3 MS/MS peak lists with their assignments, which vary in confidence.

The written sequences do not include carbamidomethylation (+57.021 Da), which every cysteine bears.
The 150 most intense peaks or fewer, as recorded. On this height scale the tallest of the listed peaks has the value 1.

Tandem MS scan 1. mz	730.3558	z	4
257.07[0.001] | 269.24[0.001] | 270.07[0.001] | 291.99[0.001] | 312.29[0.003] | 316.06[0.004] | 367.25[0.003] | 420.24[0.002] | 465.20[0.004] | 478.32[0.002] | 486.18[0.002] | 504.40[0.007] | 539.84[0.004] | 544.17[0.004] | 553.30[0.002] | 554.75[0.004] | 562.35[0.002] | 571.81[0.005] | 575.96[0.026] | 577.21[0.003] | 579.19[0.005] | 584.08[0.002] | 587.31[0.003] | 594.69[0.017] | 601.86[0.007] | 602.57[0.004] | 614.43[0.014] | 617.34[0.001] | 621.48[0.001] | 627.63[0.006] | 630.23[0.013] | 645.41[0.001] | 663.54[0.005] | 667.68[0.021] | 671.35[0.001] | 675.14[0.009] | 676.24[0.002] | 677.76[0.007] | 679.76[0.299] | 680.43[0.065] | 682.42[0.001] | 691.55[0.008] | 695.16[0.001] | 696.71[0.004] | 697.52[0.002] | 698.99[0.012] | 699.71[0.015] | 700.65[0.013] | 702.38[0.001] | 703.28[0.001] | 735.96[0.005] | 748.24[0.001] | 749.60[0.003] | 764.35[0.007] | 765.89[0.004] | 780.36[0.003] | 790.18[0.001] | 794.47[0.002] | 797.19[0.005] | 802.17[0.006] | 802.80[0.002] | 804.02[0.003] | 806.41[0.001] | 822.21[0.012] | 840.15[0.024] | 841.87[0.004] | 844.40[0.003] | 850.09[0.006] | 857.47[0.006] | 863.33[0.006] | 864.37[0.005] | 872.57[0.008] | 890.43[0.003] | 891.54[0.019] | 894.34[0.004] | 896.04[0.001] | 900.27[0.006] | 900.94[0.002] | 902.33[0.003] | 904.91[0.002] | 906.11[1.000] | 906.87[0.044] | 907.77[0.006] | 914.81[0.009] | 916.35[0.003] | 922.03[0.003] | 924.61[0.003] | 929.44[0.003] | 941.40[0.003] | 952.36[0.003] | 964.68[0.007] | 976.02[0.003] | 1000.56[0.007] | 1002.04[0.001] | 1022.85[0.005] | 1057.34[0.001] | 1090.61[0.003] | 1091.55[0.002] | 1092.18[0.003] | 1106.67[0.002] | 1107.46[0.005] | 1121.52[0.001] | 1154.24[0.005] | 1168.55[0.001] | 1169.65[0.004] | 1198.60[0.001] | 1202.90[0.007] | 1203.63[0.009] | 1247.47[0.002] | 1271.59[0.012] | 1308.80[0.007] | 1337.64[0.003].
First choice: EDTCEHKHAFELVSKDENSIIFAAK
How sure: low
Next best: nothing close
Matched peaks: 667.68 (y18-H2O 3+), 906.11 (y16 2+)

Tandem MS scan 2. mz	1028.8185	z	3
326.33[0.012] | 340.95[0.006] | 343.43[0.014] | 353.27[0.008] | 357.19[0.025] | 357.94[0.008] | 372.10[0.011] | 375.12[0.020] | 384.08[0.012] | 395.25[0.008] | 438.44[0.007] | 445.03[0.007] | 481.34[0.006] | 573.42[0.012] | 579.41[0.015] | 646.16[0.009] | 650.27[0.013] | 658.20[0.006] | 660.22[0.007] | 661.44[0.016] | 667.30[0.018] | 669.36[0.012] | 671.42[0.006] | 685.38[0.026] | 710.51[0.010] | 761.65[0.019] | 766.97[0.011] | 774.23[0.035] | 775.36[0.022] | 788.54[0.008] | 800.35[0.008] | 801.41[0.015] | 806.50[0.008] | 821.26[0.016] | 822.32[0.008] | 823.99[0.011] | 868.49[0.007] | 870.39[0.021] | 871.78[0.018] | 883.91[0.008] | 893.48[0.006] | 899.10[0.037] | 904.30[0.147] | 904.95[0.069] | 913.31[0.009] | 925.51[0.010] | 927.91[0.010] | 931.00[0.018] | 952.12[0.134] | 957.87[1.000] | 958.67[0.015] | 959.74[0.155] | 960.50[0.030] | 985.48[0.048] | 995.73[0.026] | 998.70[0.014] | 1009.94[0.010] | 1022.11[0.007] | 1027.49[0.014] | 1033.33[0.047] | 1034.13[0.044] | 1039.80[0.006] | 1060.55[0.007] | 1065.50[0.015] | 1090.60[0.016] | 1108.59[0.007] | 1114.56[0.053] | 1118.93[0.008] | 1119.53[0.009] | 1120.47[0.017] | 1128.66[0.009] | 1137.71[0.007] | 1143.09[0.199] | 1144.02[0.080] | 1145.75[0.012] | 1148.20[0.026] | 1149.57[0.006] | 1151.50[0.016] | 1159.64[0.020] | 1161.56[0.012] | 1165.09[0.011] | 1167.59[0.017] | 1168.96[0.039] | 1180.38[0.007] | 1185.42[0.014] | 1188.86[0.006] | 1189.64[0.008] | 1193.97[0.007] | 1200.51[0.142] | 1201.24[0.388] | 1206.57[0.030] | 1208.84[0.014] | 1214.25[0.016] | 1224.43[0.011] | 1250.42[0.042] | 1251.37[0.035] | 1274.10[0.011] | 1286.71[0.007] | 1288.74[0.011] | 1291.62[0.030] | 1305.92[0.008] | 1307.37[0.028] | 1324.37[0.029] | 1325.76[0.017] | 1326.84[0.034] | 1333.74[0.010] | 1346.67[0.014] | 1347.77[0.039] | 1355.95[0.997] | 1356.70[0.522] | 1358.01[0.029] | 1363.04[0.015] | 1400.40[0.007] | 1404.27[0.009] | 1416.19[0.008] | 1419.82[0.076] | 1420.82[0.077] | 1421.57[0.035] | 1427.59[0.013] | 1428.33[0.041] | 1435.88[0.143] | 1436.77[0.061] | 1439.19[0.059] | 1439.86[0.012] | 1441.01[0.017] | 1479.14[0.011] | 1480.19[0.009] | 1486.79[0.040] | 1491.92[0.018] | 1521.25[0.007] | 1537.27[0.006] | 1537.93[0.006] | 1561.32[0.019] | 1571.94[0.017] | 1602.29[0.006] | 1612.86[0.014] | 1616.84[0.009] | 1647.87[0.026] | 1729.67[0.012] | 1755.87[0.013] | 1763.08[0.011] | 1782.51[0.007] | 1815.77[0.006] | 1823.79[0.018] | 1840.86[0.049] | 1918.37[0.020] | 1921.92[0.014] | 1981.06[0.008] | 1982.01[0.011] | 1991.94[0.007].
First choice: ITCPNVDGYFPSSVKPTITWYMGCYK
How sure: very high
Next best: nothing close
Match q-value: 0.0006
Source protein: Interleukin-1 receptor accessory protein (IL1RAP, Q9NPH3)
Order not fixed by the main ion series: I1-T2, P11-K15, P16-K26
Matched peaks: 357.19 (b3-H2O), 375.12 (b3), 685.38 (b6), 904.30 (y23 3+), 957.87 (y24 3+), 959.74 (y16 2+), 1033.33 (y17 2+), 1114.56 (y18 2+), 1143.09 (y19 2+), 1200.51 (y20 2+), 1250.42 (y21 2+), 1307.37 (y22 2+), 1355.95 (y23 2+), 1419.82 (y11), 1435.88 (y24 2+), 1647.87 (b15-H2O)

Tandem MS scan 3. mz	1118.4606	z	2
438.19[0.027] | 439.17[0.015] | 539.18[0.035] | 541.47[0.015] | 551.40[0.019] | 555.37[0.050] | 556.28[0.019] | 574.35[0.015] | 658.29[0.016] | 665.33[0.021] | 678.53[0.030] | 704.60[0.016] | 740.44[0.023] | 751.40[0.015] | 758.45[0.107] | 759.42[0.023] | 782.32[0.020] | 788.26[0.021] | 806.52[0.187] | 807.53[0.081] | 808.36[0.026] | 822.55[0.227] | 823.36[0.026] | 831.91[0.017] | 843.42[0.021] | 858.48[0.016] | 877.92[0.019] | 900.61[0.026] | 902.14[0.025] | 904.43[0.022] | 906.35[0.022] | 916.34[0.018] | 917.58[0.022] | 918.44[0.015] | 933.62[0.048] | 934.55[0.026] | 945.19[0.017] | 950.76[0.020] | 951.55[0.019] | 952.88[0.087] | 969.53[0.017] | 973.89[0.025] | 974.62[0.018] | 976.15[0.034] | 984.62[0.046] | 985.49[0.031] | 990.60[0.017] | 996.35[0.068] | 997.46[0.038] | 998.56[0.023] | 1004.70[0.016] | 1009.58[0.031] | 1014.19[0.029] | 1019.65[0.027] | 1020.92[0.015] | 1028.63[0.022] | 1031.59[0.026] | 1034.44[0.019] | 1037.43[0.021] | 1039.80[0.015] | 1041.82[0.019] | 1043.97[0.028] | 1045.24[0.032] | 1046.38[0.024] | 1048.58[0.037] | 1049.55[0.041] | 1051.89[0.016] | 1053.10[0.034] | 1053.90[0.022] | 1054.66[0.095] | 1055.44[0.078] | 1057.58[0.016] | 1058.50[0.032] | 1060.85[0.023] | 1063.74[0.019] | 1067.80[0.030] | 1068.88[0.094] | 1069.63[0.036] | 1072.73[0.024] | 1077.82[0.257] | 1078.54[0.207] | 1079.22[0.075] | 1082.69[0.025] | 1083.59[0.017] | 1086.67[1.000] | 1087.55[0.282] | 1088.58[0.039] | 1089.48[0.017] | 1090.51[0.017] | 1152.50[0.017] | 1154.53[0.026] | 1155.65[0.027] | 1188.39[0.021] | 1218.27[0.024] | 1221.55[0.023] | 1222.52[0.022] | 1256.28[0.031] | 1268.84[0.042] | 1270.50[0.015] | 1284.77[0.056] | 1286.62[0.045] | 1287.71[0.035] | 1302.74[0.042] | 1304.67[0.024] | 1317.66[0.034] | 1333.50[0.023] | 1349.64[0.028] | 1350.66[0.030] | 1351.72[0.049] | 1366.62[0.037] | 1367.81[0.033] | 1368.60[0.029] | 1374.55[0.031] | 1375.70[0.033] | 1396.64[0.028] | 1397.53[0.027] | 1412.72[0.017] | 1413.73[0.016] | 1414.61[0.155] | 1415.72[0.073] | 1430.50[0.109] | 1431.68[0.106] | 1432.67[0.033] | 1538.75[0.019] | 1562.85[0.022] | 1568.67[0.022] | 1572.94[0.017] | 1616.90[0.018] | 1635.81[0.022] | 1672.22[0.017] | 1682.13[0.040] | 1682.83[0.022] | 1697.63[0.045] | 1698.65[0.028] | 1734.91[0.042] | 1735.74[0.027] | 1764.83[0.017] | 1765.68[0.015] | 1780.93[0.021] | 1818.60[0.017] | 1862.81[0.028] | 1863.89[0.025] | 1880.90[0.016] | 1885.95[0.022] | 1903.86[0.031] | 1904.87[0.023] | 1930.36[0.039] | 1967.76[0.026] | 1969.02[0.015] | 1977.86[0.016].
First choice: MHSM(ox)NGFM(ox)YGNQPGLTMCK
How sure: high
Next best: MHSMNGFM(ox)YGNQPGLTM(ox)CK, very low; M(ox)HSMNGFM(ox)YGNQPGLTMCK, very low
Source protein: Ceruloplasmin (CP, P00450)
Order not fixed by the main ion series: M1-H2, S3-G6, F7-G10, N11-Q12, P13-L15, M17-K19
Matched peaks under the best match: 438.19 (y3), 539.18 (y4), 806.52 (y7), 807.53 (y7 isotope), 1031.59 (y9-NH3), 1048.58 (y9), 1188.39 (b10), 1430.50 (b12), 1431.68 (b12 isotope), 1562.85 (y13), 1697.63 (b15), 1698.65 (b15 isotope), 1862.81 (y16-H2O), 1967.76 (y17)

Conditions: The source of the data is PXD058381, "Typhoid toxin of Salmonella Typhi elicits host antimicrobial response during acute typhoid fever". Organism: Homo sapiens. Plasma proteomics of human participants challenged with wild-type toxigenic or toxin-negative Salmonella Typhi, compared with uninfected baseline samples. The study asks which host proteins are released in response to typhoid toxin during bacteraemia. Sample conditions: material: blood plasma, immunodepleted of 14 abundant proteins. Digest: trypsin. Instrument: LTQ Orbitrap Elite; fragmentation: CID. Fragment m/z values are accurate only to about 0.5.